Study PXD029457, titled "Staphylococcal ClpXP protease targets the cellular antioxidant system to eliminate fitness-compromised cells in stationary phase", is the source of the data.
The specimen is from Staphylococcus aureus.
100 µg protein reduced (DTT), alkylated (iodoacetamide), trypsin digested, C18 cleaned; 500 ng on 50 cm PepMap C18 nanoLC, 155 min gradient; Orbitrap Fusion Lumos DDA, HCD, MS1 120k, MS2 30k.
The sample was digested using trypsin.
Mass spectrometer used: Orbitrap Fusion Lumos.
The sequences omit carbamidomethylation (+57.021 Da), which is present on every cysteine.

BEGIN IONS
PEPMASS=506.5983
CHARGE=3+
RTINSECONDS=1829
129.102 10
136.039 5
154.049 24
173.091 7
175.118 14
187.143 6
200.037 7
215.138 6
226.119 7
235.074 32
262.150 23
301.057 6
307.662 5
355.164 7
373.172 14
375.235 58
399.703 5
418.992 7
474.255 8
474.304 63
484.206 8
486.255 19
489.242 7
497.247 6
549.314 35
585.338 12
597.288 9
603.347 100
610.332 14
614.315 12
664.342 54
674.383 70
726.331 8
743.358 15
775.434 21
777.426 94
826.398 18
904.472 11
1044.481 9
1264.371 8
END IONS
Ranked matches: {"DKEIQETAEVLSR": "99%"}
Modified residues: none | Protein match: ATP-dependent Clp protease ATP-binding subunit ClpL (clpL, Q99R88) | Position in protein: 104-116 | Taxon: Staphylococcus aureus | Residues the ladder does not order: D1-E3
Peak identities: int(TA) 173.091, y1 175.118, b2-H2O 226.119, y2 262.150, b5 2+ 307.662, b3-H2O 355.164, b3 373.172, y3 375.235, y4 474.304, b4 486.255, y5-H2O 585.338, b5-NH3 597.288, y5 603.347, b5 614.315, y6 674.383, b6-NH3 726.331, b6 743.358, y7 775.434, b7-H2O 826.398, y8 904.472, b9 1044.481